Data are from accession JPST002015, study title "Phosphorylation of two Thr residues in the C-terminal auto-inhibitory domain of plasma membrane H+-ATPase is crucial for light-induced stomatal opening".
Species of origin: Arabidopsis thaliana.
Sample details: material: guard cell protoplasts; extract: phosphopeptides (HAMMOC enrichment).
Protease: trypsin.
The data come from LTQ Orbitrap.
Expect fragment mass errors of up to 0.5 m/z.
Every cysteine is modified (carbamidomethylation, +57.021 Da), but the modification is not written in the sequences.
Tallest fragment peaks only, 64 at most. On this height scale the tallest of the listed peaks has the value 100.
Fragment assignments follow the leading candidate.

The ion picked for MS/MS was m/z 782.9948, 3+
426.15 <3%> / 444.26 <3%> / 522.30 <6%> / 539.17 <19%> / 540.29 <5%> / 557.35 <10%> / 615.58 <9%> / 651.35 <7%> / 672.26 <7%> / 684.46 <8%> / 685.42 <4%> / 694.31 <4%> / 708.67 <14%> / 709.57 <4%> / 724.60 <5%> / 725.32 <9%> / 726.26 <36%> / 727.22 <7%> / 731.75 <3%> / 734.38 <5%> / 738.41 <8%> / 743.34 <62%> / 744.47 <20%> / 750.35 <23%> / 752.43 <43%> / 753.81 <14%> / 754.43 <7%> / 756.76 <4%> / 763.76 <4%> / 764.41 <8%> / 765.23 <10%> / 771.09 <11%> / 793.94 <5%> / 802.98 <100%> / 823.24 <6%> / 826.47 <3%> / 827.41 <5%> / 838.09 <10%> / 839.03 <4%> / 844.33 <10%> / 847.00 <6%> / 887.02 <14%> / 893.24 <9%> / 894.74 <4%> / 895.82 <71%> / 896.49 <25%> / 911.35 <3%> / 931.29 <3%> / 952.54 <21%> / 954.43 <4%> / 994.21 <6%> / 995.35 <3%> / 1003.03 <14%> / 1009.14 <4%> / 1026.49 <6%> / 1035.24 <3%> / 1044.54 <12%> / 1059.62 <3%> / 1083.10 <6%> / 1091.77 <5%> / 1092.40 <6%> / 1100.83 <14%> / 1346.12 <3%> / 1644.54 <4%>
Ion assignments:
y5	615.58
y7 +ES(+79.97)	911.35
y8 +D	1026.49
y10++ +M(+15.99)Q	651.35
y11++ +D	708.67
y12++ +S	752.43
y13++ +T	802.98
y14++ +W	895.82
y15++ +L	952.54
y16++ +T	1003.03
y17++ +L	1059.62
b4	444.26
b5 +L	557.35
b6 +W	743.34
b7 +T	844.33
b17++	1044.54
b18++ +I	1100.83
y6-H3PO4	684.46
y6-H2O	764.41
y6-NH3	765.23
y7-H2O	893.24
y13-H3PO4++	753.81
y13-H2O++	793.94
y14-H3PO4++	847.00
y14-H2O++	887.02
b4-H2O	426.15
b5-H2O	539.17
b6-H2O	725.32
b6-NH3	726.26
b7-H2O	826.47
b7-NH3	827.41
prec-H3PO4+++	750.35
y6-H3PO4 iso1	685.42
b6-NH3 iso1	727.22
b6 iso1	744.47
Interpretation: DNLTLWTSDM(+15.99)QDES(+79.97)PEEIK
Estimated probability: 0.99
Not ruled out: n/a
PTMs: oxidation on M10 and phosphorylation on S14 | Chemical formula: C95H148N23O42PS | Calculated monoisotopic mass: 2345.9611 Da | Error: +0.6 ppm | Intensity explained: 78% | Bonds covered: 13 of 18